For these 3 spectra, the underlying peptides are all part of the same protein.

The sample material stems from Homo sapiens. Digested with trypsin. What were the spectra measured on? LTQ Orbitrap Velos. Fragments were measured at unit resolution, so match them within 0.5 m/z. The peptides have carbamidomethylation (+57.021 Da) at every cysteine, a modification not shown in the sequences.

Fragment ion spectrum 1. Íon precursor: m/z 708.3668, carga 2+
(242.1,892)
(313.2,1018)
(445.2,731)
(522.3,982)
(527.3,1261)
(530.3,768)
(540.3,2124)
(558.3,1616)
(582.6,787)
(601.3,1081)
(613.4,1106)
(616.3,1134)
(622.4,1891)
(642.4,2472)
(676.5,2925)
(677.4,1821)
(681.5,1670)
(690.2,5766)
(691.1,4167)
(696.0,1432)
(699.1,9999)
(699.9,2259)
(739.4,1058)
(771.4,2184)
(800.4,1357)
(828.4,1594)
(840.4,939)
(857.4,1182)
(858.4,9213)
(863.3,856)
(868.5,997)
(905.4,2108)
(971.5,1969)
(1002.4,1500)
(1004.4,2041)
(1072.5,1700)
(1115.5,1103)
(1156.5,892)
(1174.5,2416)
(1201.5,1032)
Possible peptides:
#1 LTETLSEDTLAGR[+10.0083] (confidence 99%)
Marked peaks: 699.1: p-H2O(2+); 858.4: y8; 642.4: y6; 1174.5: b11; 771.4: y7; 540.3: b5-H2O; 971.5: y9; 1072.5: y10; 558.3: b5; 527.3: y5; 601.3: y11(2+); 1201.5: y11; 313.2: y3; 840.4: y8-H2O; 1156.5: b11-H2O; 242.1: y2; 530.3: a5; 445.2: b4

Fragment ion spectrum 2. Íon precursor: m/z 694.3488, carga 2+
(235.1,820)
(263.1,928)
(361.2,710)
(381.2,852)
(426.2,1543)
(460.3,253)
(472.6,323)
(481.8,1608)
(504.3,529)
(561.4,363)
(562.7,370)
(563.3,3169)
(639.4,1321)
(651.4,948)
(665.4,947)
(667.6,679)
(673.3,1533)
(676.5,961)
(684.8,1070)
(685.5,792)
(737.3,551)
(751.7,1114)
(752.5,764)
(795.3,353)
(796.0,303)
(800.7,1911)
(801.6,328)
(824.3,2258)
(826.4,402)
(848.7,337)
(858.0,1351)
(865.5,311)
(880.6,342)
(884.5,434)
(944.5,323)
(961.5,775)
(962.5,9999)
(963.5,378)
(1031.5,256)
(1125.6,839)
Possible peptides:
#1 DFYPLTFFTAR[+10.0083] (confidence 99%)
Marked peaks: 962.5: y8; 563.3: y9(2+); 481.8: y8(2+); 426.2: b3; 651.4: y5; 263.1: b2; 1125.6: y9; 235.1: a2; 685.5: p-H2O(2+); 737.3: b6; 504.3: y4; 884.5: b7; 963.5: y8 isotope; 944.5: y8-H2O; 865.5: y7; 1031.5: b8

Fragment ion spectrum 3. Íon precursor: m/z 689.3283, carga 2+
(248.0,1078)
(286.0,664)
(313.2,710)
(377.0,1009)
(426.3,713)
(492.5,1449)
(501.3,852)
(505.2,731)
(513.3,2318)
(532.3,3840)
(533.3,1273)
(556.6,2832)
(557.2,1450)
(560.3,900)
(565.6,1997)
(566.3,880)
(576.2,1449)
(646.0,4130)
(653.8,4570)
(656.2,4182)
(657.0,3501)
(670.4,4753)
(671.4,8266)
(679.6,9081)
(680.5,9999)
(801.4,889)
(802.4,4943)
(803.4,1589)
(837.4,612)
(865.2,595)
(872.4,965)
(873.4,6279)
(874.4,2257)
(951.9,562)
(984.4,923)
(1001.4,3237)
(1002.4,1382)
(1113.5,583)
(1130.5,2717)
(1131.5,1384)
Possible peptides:
#1 SCEQACESLK[+4.0251]R[+6.0201] (confidence 99%)
Marked peaks: 680.5: p-H2O(2+); 873.4: y7; 802.4: y6; 646.0: y10(2+); 1001.4: y8; 1130.5: y9; 513.3: y4; 874.4: y7 isotope; 565.6: y9(2+); 803.4: y6 isotope; 576.2: b5; 1131.5: y9 isotope; 1002.4: y8 isotope; 248.0: b2; 377.0: b3; 984.4: y8-NH3; 501.3: y8(2+); 505.2: b4; 426.3: y3; 313.2: y2; 865.2: b7; 1113.5: y9-NH3

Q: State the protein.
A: Probable helicase with zinc finger domain (HELZ, P42694).